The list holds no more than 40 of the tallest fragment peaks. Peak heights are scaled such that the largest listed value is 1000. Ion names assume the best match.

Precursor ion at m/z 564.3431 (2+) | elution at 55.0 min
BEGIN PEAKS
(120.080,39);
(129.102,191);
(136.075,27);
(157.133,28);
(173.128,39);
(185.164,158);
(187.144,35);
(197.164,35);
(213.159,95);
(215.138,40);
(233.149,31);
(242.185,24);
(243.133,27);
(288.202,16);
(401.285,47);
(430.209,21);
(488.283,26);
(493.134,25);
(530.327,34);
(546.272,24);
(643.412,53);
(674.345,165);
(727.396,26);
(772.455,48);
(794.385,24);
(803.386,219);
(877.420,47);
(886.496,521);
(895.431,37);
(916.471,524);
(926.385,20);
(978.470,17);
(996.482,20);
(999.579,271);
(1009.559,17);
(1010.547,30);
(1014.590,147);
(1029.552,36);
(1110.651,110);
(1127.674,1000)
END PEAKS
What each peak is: y2 +RL = 288.202 | y3 +L = 401.285 | y4 +E = 530.327 | y5 +L = 643.412 | y6 +E = 772.455 | y7 +N = 886.496 | y8 +I = 999.579 | b2 +KI = 242.185 | b6 = 727.396 | parent = 1127.674
Proposed peptide: KINELELRL
P(correct): 99%
Modified residues: none
Calculated monoisotopic mass: 1126.6710 Da
Share of listed intensity explained: 48%
Bond coverage: 7 of 8
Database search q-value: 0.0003
From protein: Centromere protein F (CENPF, P49454)
Protein positions: 293-301
Residues whose order the peaks leave open: R8-L9
Probably mixed in: VILEGELERA [z=2] - b2 = 213.159 | y4 = 488.283 | y6 = 674.345 | y7 = 803.386 | y8 = 916.471 | y9 = 1029.552

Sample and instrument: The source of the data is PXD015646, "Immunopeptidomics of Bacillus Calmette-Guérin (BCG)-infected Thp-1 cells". The study looks for mycobacterial peptides presented by HLA molecules on THP-1 macrophages infected with BCG, to find new tuberculosis vaccine antigens. HLA class I (W6/32) peptides were eluted from infected cells under several conditions (live or heat-killed BCG, with or without IFN-gamma plus anti-IL10, harvested at 1 or 7 days). Each sample was split into two HPLC fraction pools. Experimental condition: organism: Homo sapiens infected with Mycobacterium bovis BCG; strain: THP-1; material: macrophage-like cells (PMA-differentiated); treatment: infection with BCG-GFP; extract: HLA class I-bound peptides (W6/32 immunoprecipitation); fraction: pooled odd HPLC fractions. Which protease was used? None; the peptides were measured undigested. Instrument: Orbitrap Fusion Lumos.